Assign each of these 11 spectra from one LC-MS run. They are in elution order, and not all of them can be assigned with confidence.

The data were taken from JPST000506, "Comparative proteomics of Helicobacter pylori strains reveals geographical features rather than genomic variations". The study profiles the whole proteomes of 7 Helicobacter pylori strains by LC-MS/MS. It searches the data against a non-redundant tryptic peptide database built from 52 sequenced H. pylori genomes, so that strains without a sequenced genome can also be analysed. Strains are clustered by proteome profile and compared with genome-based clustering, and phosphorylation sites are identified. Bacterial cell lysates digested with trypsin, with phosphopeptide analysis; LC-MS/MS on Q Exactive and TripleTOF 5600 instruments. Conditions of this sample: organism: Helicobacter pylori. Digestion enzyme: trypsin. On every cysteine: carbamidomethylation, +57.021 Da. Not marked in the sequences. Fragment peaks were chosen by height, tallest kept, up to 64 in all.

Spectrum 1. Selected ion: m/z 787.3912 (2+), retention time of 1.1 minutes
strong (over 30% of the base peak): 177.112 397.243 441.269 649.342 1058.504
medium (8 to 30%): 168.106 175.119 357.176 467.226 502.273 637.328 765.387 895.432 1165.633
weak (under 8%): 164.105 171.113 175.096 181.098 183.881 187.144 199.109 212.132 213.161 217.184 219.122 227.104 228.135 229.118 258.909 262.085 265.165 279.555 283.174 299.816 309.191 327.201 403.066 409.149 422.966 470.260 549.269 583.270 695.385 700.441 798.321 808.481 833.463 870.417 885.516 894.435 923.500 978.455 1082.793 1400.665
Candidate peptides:
1. M[Oxidation]NFLEDLFYPLR - fairly high, 90%
What each peak is:
- y_1+, 175.119
- b_2+, 262.085
- b_3+, 409.149
- y_5+, 695.385
- y_6+, 808.481
- y_7+, 923.500
- y_9+, 1165.633

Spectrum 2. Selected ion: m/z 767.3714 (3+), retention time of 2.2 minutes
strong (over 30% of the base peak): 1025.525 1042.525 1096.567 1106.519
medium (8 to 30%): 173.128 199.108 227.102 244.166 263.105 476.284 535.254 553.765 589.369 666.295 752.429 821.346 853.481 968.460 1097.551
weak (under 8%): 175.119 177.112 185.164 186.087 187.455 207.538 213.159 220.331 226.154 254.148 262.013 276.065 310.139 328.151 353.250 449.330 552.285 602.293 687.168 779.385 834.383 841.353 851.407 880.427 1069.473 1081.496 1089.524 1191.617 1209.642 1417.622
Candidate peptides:
1. VLCDFDAFLLPETLMSGM[Oxidation]PK - fairly high, 90%
What each peak is:
- a_2+, 185.164
- b_2+, 213.159
- y_2-H2O+, 226.154
- y_2+, 244.166
- internal PET-H2O, 310.139
- internal PET, 328.151
- y_5+, 535.254
- y_10++, 553.765
- y_6-CH4SO+, 602.293
- y_6+, 666.295
- y_7+, 779.385
- b_7+, 821.346
- y_8+, 880.427
- y_10-CH4SO+, 1042.525
- b_9+, 1081.496
- y_10+, 1106.519

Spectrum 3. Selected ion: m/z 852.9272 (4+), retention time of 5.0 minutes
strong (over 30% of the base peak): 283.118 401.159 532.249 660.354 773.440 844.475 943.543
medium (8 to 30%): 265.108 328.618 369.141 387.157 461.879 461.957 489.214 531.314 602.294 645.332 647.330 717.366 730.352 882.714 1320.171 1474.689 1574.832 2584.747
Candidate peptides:
1. LM[Oxidation]NNLQSQCTSNINSITQMASIVALEGLVDK - fairly high, 90%
What each peak is:
- b_4+, 489.214
- y_5+, 531.314
- b_5+, 602.294
- y_6+, 660.354
- b_6+, 730.352
- y_7+, 773.440
- y_8+, 844.475
- y_9+, 943.543
- y_15+, 1574.832

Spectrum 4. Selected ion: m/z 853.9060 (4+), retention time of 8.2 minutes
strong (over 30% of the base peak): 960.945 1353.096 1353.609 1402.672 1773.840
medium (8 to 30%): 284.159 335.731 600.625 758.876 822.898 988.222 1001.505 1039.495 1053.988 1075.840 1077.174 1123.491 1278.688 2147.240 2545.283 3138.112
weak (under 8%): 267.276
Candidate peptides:
1. STIIVGHPEENEGEFEELSAFLDEFRFDR - low, 60%
What each peak is:
- b_3-H2O+, 284.159
- y_13++, 822.898
- y_15++, 960.945
- y_17++, 1053.988
- y_22++, 1353.096
- y_22++ M+1, 1353.609
- y_11+, 1402.672
- y_14+, 1773.840

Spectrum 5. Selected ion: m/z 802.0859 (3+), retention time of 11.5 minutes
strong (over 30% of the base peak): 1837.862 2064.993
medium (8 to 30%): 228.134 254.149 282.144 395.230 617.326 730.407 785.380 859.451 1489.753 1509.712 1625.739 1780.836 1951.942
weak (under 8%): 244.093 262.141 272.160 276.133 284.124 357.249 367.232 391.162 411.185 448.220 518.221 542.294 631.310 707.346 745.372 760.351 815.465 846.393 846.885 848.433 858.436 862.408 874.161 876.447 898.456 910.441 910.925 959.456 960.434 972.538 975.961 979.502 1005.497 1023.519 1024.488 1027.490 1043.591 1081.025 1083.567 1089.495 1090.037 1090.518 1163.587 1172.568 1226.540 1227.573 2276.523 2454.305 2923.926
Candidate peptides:
1. LNAIFNEIPADYAIELPSTNAK - fairly high, 90%
What each peak is:
- b_2+, 228.134
- b_3-NH3+, 282.144
- internal PAD, 284.124
- internal FNE, 391.162
- b_4-NH3+, 395.230
- internal PADYA, 518.221
- b_5-NH3+, 542.294
- y_6+, 617.326
- internal PADYAI, 631.310
- y_7+, 730.407
- y_14++, 745.372
- b_7-NH3+, 785.380
- y_8+, 859.451
- b_8-NH3+, 898.456
- y_9+, 972.538
- b_10+, 1083.567
- y_14+, 1489.753

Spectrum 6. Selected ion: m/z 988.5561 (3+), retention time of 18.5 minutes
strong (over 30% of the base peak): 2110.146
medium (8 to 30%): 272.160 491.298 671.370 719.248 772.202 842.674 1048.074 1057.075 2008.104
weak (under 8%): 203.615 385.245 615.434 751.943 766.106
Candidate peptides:
1. SALILENLPTQNALEILM[Oxidation]ALKPQELGK - low, 60%
What each peak is:
- b_3+, 272.160
- b_4+, 385.245
- y_6+, 671.370
- y_19+, 2110.146

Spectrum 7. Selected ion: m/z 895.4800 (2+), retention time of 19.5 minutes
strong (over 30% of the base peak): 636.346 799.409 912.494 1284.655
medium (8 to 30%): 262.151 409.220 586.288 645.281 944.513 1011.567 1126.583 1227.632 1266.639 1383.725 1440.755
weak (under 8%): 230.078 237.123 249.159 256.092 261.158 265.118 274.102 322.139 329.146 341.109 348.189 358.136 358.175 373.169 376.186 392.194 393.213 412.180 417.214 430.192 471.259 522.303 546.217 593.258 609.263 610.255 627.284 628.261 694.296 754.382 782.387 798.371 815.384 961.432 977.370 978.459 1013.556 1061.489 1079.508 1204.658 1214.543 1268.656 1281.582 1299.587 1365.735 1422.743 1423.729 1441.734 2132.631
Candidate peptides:
1. [Gln->pyro-Glu]-QVFLDFIGNNLVVSNK - fairly high, 90%
What each peak is:
- y_2+, 261.158
- y_3+, 348.189
- b_3+, 358.175
- b_4+, 471.259
- b_5+, 586.288
- y_9+, 944.513
- y_11+, 1204.658

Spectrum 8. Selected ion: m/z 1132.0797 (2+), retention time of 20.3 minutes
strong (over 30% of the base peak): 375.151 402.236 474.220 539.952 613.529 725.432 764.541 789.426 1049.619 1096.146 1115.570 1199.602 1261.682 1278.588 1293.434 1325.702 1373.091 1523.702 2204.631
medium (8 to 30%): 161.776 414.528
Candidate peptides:
1. SDTAVIGFFPIYYPWM[Oxidation]IVK - fairly high, 90%
What each peak is:
- b_4+, 375.151
- b_5+, 474.220
- y_6-CH4SO+, 725.432
- y_6+, 789.426
- y_8+, 1115.570
- y_10+, 1325.702

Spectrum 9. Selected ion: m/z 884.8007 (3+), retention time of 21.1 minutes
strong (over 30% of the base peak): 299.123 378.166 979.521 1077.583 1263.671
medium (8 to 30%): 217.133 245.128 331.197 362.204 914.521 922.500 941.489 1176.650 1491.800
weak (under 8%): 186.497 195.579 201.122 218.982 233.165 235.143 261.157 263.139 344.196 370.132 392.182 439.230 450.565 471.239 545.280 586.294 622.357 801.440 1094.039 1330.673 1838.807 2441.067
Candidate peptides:
1. LFPNNINQFIEPFVGGGSVFLNTK - fairly high, 90%
What each peak is:
- a_2+, 233.165
- b_2+, 261.157
- y_3-H2O+, 344.196
- y_3+, 362.204
- internal PNNI, 439.230
- b_5+, 586.294
- y_5+, 622.357
- y_9+, 922.500
- b_8+, 941.489
- y_10+, 979.521
- b_11+, 1330.673

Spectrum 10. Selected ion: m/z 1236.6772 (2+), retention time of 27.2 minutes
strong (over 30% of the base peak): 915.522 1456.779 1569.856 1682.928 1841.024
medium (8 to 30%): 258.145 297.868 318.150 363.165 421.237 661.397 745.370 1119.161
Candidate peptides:
1. GVFSQISAILAQNDISLNNVLQK - low, 60%
What each peak is:
- y_2-NH3+, 258.145
- internal FSQ, 363.165
- y_8+, 915.522
- y_13+, 1456.779
- y_14+, 1569.856
- y_15+, 1682.928
- y_17+, 1841.024

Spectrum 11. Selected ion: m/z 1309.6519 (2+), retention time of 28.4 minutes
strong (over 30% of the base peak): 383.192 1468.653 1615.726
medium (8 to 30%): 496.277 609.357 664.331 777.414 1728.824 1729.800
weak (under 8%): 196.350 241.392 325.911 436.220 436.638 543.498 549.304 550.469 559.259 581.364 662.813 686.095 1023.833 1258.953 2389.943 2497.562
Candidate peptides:
1. [Gln->pyro-Glu]-QGLPGLDLIIFPEYSTHGIMYDR - fairly high, 90%
What each peak is:
- internal PGLD, 383.192
- b_5+, 436.220
- internal PGLDL, 496.277
- b_6+, 549.304
- b_7+, 664.331
- b_8+, 777.414
- y_12+, 1468.653
- y_13+, 1615.726